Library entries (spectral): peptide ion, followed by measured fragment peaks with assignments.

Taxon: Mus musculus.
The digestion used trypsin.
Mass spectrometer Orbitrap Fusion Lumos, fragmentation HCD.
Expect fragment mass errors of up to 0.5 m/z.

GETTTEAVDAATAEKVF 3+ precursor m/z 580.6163
129.14 724
141.09 420
159.05 659 a2
166.07 939 y1
185.17 525
187.05 999 b2
203.09 252
240.16 264
258.14 240
265.21 192 y2
286.18 214
288.17 278 b3
302.12 302
347.84 296 y6 2+
357.16 304
371.19 196 b4-H2O
374.17 200
393.23 282 y3
428.28 337
430.18 235
472.05 183
481.14 391
482.00 240
488.41 255 b10 2+
500.80 462
516.29 592
522.25 518 y4
529.23 423
593.30 554 y5
601.24 208
654.29 233
672.30 425 b7-H2O
690.25 214 b7
694.33 831 y6
695.34 356 y6 isotope
716.34 194
747.35 170 y7-H2O
765.37 344 y7
771.33 167 b8-H2O
786.38 168
789.36 154 b8
868.56 127
876.42 250
877.33 139
886.34 172 b9-H2O
887.24 139
888.41 148
904.34 175 b9
933.45 193 y9-H2O
951.37 233 y9
957.46 206
975.48 478 b10
976.46 300 b10 isotope
1014.21 68
1032.56 67 y10-H2O
1046.41 89 b11
1047.47 109
1050.60 67 y10
1085.53 68
1103.65 48 y11-H2O
1104.54 73 y11-NH3
1121.62 58 y11
1122.56 51 y11 isotope
1186.56 54
Probability: 99%